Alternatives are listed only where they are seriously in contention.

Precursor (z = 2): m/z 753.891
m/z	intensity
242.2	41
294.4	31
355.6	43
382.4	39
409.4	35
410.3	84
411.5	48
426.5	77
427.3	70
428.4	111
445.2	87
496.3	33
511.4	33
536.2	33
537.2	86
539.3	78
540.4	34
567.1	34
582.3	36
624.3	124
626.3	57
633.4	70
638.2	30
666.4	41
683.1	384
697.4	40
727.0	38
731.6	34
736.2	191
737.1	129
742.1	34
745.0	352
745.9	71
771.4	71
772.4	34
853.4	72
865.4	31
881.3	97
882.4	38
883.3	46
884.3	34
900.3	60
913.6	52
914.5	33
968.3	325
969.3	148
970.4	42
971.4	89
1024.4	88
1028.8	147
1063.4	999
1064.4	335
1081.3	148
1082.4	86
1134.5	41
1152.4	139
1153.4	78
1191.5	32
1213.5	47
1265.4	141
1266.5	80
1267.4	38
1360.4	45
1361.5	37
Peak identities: 537.2 (y4), 666.4 (y5), 881.3 (y7), 968.3 (y8), 1081.3 (y9), 1152.4 (y10), 1265.4 (y11), 633.4 (y11(2+)), 697.4 (y12(2+)), 242.2 (b2), 539.3 (b5), 626.3 (b6), 1213.5 (b11), 1360.4 (b12), 1134.5 (y10-H2O), 624.3 (y11-H2O(2+)), 736.2 (y6-NH3 or b7-H2O), 745.0 (prec-H2O(2+)), 540.4 (b5+i), 882.4 (y7+i), 969.3 (y8+i), 1082.4 (y9+i), 1153.4 (y10+i), 1266.5 (y11+i), 1361.5 (b12+i)
Peptide matches:
#1 LQLALSQSENEFK	98%
Modifications: none; Calculated monoisotopic mass: 1505.7726 Da; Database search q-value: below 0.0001; Protein match: ENTH domain-containing protein (BEMITA_LOCUS7672, A0A9P0G406); Residues: 259-271; Protein's organism: Bemisia tabaci; Measured neutral mass: 1505.767 Da; Order not shown by the fragments: Q7-S8, N10-E11

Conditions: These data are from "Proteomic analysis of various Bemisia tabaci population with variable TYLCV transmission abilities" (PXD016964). Sample origin: Bemisia tabaci. Sample details: material: whole adult insects; medium: cotton seedlings. Digestion was done with trypsin. Spectra from LTQ Orbitrap Velos. Expect fragment mass errors of up to 0.5 m/z.